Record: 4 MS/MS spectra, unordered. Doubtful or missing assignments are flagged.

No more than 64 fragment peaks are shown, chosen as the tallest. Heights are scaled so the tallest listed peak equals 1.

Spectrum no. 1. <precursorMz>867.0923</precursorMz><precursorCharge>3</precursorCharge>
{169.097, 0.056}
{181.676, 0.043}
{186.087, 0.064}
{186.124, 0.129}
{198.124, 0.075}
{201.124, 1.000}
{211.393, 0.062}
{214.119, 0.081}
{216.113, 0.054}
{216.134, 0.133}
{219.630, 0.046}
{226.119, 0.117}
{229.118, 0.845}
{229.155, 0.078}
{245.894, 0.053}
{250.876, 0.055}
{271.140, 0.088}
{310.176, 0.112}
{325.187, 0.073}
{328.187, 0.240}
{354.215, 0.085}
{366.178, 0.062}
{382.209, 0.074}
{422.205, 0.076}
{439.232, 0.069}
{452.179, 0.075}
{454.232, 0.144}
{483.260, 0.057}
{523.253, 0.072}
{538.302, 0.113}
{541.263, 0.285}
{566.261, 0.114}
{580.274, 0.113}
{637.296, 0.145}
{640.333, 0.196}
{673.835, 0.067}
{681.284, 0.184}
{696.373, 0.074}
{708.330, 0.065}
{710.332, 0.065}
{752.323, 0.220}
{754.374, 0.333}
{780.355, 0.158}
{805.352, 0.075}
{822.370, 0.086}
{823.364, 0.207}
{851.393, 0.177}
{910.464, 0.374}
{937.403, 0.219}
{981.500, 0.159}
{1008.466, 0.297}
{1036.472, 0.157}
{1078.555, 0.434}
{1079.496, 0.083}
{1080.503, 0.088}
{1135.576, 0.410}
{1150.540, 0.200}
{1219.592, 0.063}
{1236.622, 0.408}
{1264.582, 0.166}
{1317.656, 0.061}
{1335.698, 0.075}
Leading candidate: DLVDGKN(-nh3)GPEAANVTGPAGVNVSGSKY
How sure: 0.65
Ions assigned:
{169.097, 0.056} <internal-PA>
{181.676, 0.043} <unknown>
{186.087, 0.064} <internal-AN>
{186.124, 0.129} <internal-GK>
{198.124, 0.075} <internal-KN(-nh3)-CO>
{201.124, 1.000} <a(2)>
{211.393, 0.062} <unknown>
{214.119, 0.081} <internal-NV>
{216.113, 0.054} <unknown>
{216.134, 0.133} <internal-SK>
{219.630, 0.046} <unknown>
{226.119, 0.117} <internal-KN(-nh3)>
{229.118, 0.845} <b(2)>
{229.155, 0.078} <unknown>
{245.894, 0.053} <unknown>
{250.876, 0.055} <unknown>
{271.140, 0.088} <internal-GVN>
{310.176, 0.112} <y(2)>
{325.187, 0.073} <internal-PAGV>
{328.187, 0.240} <b(3)>
{354.215, 0.085} <unknown>
{366.178, 0.062} <unknown>
{382.209, 0.074} <unknown>
{422.205, 0.076} <unknown>
{439.232, 0.069} <internal-PAGVN>
{452.179, 0.075} <unknown>
{454.232, 0.144} <y(4)>
{483.260, 0.057} <unknown>
{523.253, 0.072} <y(5)-H2O>
{538.302, 0.113} <internal-PAGVNV>
{541.263, 0.285} <y(5)>
{566.261, 0.114} <unknown>
{580.274, 0.113} <unknown>
{637.296, 0.145} <unknown>
{640.333, 0.196} <y(6)>
{673.835, 0.067} <unknown>
{681.284, 0.184} <unknown>
{696.373, 0.074} <unknown>
{708.330, 0.065} <unknown>
{710.332, 0.065} <unknown>
{752.323, 0.220} <unknown>
{754.374, 0.333} <y(7)>
{780.355, 0.158} <unknown>
{805.352, 0.075} <unknown>
{822.370, 0.086} <unknown>
{823.364, 0.207} <unknown>
{851.393, 0.177} <unknown>
{910.464, 0.374} <y(9)>
{937.403, 0.219} <unknown>
{981.500, 0.159} <y(10)>
{1008.466, 0.297} <b(10)>
{1036.472, 0.157} <unknown>
{1078.555, 0.434} <y(11)>
{1079.496, 0.083} <b(11)>
{1080.503, 0.088} <b(11)+i>
{1135.576, 0.410} <y(12)>
{1150.540, 0.200} <b(12)>
{1219.592, 0.063} <y(13)-NH3>
{1236.622, 0.408} <y(13)>
{1264.582, 0.166} <b(13)>
{1317.656, 0.061} <unknown>
{1335.698, 0.075} <y(14)>

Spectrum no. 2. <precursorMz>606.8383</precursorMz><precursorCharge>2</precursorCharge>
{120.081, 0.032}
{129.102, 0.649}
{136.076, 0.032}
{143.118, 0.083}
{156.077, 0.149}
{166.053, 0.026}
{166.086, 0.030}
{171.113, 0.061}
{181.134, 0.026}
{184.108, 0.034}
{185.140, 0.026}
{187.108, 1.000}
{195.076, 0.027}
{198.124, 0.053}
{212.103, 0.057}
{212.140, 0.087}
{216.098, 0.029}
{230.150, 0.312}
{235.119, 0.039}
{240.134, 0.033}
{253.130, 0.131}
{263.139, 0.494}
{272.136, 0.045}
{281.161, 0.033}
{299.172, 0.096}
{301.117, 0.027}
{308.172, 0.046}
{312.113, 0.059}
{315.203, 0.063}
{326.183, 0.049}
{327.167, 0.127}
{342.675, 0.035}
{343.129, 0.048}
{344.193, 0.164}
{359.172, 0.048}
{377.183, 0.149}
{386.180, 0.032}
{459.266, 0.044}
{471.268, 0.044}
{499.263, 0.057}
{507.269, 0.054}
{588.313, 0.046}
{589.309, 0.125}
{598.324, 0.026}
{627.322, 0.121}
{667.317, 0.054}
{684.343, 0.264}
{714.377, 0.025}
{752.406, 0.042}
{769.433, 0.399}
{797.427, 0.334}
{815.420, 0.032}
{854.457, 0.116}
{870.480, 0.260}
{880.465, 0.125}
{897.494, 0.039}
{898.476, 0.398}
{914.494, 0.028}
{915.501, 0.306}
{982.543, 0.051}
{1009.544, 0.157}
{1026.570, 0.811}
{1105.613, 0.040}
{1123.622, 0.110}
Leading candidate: RDNIQGITKPA
How sure: 0.99
Ions assigned:
{120.081, 0.032} <unknown>
{129.102, 0.649} <unknown>
{136.076, 0.032} <unknown>
{143.118, 0.083} <internal-GI-CO>
{156.077, 0.149} <unknown>
{166.053, 0.026} <unknown>
{166.086, 0.030} <unknown>
{171.113, 0.061} <internal-GI>
{181.134, 0.026} <unknown>
{184.108, 0.034} <unknown>
{185.140, 0.026} <unknown>
{187.108, 1.000} <y(2)>
{195.076, 0.027} <unknown>
{198.124, 0.053} <unknown>
{212.103, 0.057} <unknown>
{212.140, 0.087} <internal-TK-H2O>
{216.098, 0.029} <unknown>
{230.150, 0.312} <internal-TK>
{235.119, 0.039} <unknown>
{240.134, 0.033} <unknown>
{253.130, 0.131} <unknown>
{263.139, 0.494} <unknown>
{272.136, 0.045} <b(2)>
{281.161, 0.033} <unknown>
{299.172, 0.096} <internal-IQG>
{301.117, 0.027} <unknown>
{308.172, 0.046} <unknown>
{312.113, 0.059} <unknown>
{315.203, 0.063} <y(3)>
{326.183, 0.049} <unknown>
{327.167, 0.127} <unknown>
{342.675, 0.035} <b(6)^2>
{343.129, 0.048} <unknown>
{344.193, 0.164} <unknown>
{359.172, 0.048} <unknown>
{377.183, 0.149} <unknown>
{386.180, 0.032} <b(3)>
{459.266, 0.044} <unknown>
{471.268, 0.044} <a(4)>
{499.263, 0.057} <b(4)>
{507.269, 0.054} <unknown>
{588.313, 0.046} <unknown>
{589.309, 0.125} <unknown>
{598.324, 0.026} <parent-NH3^2>
{627.322, 0.121} <b(5)>
{667.317, 0.054} <b(6)-NH3>
{684.343, 0.264} <b(6)>
{714.377, 0.025} <unknown>
{752.406, 0.042} <unknown>
{769.433, 0.399} <a(7)>
{797.427, 0.334} <b(7)>
{815.420, 0.032} <unknown>
{854.457, 0.116} <unknown>
{870.480, 0.260} <a(8)>
{880.465, 0.125} <b(8)-H2O>
{897.494, 0.039} <unknown>
{898.476, 0.398} <b(8)>
{914.494, 0.028} <unknown>
{915.501, 0.306} <unknown>
{982.543, 0.051} <unknown>
{1009.544, 0.157} <b(9)-NH3>
{1026.570, 0.811} <b(9)>
{1105.613, 0.040} <b(10)-H2O>
{1123.622, 0.110} <b(10)>

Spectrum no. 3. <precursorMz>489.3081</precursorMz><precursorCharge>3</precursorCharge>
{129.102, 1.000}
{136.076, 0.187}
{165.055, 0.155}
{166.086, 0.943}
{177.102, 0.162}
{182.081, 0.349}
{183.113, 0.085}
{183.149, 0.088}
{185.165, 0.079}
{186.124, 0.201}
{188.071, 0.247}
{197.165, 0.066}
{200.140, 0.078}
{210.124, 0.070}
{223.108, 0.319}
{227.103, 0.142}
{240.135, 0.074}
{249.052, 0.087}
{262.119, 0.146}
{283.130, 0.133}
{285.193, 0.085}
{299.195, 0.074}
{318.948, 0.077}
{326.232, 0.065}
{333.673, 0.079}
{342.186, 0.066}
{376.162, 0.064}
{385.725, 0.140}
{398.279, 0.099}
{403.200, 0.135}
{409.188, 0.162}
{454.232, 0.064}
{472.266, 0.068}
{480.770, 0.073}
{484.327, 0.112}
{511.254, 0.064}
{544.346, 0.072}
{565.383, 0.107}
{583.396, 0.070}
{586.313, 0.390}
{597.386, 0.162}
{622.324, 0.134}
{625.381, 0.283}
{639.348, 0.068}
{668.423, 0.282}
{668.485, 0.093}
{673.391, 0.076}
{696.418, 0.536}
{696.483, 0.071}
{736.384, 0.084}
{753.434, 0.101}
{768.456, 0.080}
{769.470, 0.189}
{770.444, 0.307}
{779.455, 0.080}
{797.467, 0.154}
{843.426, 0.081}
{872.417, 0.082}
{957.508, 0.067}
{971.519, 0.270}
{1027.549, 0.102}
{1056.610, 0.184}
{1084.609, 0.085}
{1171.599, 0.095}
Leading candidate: KAVGKVIPELNGKL
How sure: 0.90
Ions assigned:
{129.102, 1.000} <unknown>
{136.076, 0.187} <unknown>
{165.055, 0.155} <unknown>
{166.086, 0.943} <unknown>
{177.102, 0.162} <unknown>
{182.081, 0.349} <unknown>
{183.113, 0.085} <b(2)-NH3>
{183.149, 0.088} <unknown>
{185.165, 0.079} <unknown>
{186.124, 0.201} <unknown>
{188.071, 0.247} <unknown>
{197.165, 0.066} <unknown>
{200.140, 0.078} <b(2)>
{210.124, 0.070} <unknown>
{223.108, 0.319} <unknown>
{227.103, 0.142} <unknown>
{240.135, 0.074} <unknown>
{249.052, 0.087} <unknown>
{262.119, 0.146} <unknown>
{283.130, 0.133} <unknown>
{285.193, 0.085} <unknown>
{299.195, 0.074} <unknown>
{318.948, 0.077} <unknown>
{326.232, 0.065} <unknown>
{333.673, 0.079} <unknown>
{342.186, 0.066} <unknown>
{376.162, 0.064} <unknown>
{385.725, 0.140} <y(7)^2>
{398.279, 0.099} <unknown>
{403.200, 0.135} <unknown>
{409.188, 0.162} <unknown>
{454.232, 0.064} <unknown>
{472.266, 0.068} <unknown>
{480.770, 0.073} <unknown>
{484.327, 0.112} <b(5)>
{511.254, 0.064} <unknown>
{544.346, 0.072} <y(5)>
{565.383, 0.107} <b(6)-H2O>
{583.396, 0.070} <b(6)>
{586.313, 0.390} <unknown>
{597.386, 0.162} <unknown>
{622.324, 0.134} <unknown>
{625.381, 0.283} <y(12)-NH3^2>
{639.348, 0.068} <unknown>
{668.423, 0.282} <unknown>
{668.485, 0.093} <a(7)>
{673.391, 0.076} <y(6)>
{696.418, 0.536} <unknown>
{696.483, 0.071} <b(7)>
{736.384, 0.084} <unknown>
{753.434, 0.101} <unknown>
{768.456, 0.080} <unknown>
{769.470, 0.189} <unknown>
{770.444, 0.307} <y(7)>
{779.455, 0.080} <unknown>
{797.467, 0.154} <unknown>
{843.426, 0.081} <unknown>
{872.417, 0.082} <unknown>
{957.508, 0.067} <unknown>
{971.519, 0.270} <unknown>
{1027.549, 0.102} <unknown>
{1056.610, 0.184} <unknown>
{1084.609, 0.085} <unknown>
{1171.599, 0.095} <unknown>

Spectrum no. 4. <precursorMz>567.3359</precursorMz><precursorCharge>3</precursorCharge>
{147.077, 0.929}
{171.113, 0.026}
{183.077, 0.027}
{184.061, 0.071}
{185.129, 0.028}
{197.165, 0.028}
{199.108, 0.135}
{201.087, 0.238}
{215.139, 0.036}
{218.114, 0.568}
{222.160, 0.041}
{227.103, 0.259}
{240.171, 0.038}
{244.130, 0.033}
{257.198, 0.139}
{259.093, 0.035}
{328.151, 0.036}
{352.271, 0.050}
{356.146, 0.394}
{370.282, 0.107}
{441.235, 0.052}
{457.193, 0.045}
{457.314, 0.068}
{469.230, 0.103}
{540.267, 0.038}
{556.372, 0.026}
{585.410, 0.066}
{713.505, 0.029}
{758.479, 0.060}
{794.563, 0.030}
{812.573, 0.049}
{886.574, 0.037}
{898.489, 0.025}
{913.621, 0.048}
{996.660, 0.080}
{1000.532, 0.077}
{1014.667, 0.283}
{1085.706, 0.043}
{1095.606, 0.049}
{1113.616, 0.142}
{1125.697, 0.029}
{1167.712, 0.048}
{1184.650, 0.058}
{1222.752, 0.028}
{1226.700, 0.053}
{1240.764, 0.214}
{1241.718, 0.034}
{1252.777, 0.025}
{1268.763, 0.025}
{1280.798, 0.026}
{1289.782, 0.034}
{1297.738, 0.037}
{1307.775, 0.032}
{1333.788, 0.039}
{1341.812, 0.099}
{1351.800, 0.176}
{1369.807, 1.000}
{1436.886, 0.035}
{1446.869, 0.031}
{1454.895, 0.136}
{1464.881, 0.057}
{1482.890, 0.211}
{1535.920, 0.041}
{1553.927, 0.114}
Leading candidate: KKISKKVTTPEEIAQ
How sure: 0.99
Ions assigned:
{147.077, 0.929} <y(1)>
{171.113, 0.026} <internal-TP-CO>
{183.077, 0.027} <unknown>
{184.061, 0.071} <unknown>
{185.129, 0.028} <internal-IA>
{197.165, 0.028} <unknown>
{199.108, 0.135} <internal-TP>
{201.087, 0.238} <y(2)-NH3>
{215.139, 0.036} <unknown>
{218.114, 0.568} <y(2)>
{222.160, 0.041} <unknown>
{227.103, 0.259} <internal-PE>
{240.171, 0.038} <b(2)-NH3>
{244.130, 0.033} <unknown>
{257.198, 0.139} <b(2)>
{259.093, 0.035} <internal-EE>
{328.151, 0.036} <internal-TPE>
{352.271, 0.050} <b(3)-H2O>
{356.146, 0.394} <internal-PEE>
{370.282, 0.107} <b(3)>
{441.235, 0.052} <unknown>
{457.193, 0.045} <internal-TPEE>
{457.314, 0.068} <b(4)>
{469.230, 0.103} <internal-PEEI>
{540.267, 0.038} <internal-PEEIA>
{556.372, 0.026} <unknown>
{585.410, 0.066} <b(5)>
{713.505, 0.029} <b(6)>
{758.479, 0.060} <unknown>
{794.563, 0.030} <b(7)-H2O>
{812.573, 0.049} <b(7)>
{886.574, 0.037} <unknown>
{898.489, 0.025} <unknown>
{913.621, 0.048} <b(8)>
{996.660, 0.080} <b(9)-H2O>
{1000.532, 0.077} <unknown>
{1014.667, 0.283} <b(9)>
{1085.706, 0.043} <unknown>
{1095.606, 0.049} <unknown>
{1113.616, 0.142} <unknown>
{1125.697, 0.029} <unknown>
{1167.712, 0.048} <unknown>
{1184.650, 0.058} <unknown>
{1222.752, 0.028} <b(11)-H2O>
{1226.700, 0.053} <unknown>
{1240.764, 0.214} <b(11)>
{1241.718, 0.034} <unknown>
{1252.777, 0.025} <unknown>
{1268.763, 0.025} <unknown>
{1280.798, 0.026} <unknown>
{1289.782, 0.034} <unknown>
{1297.738, 0.037} <unknown>
{1307.775, 0.032} <unknown>
{1333.788, 0.039} <unknown>
{1341.812, 0.099} <a(12)>
{1351.800, 0.176} <b(12)-H2O>
{1369.807, 1.000} <b(12)>
{1436.886, 0.035} <unknown>
{1446.869, 0.031} <unknown>
{1454.895, 0.136} <a(13)>
{1464.881, 0.057} <b(13)-H2O>
{1482.890, 0.211} <b(13)>
{1535.920, 0.041} <b(14)-H2O>
{1553.927, 0.114} <b(14)>

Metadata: The sample was taken from Caenorhabditis elegans. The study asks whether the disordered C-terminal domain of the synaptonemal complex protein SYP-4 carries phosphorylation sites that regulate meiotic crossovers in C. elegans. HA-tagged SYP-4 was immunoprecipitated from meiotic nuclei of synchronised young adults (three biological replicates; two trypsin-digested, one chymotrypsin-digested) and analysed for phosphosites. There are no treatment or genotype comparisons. The digesting enzyme was chymotrypsin.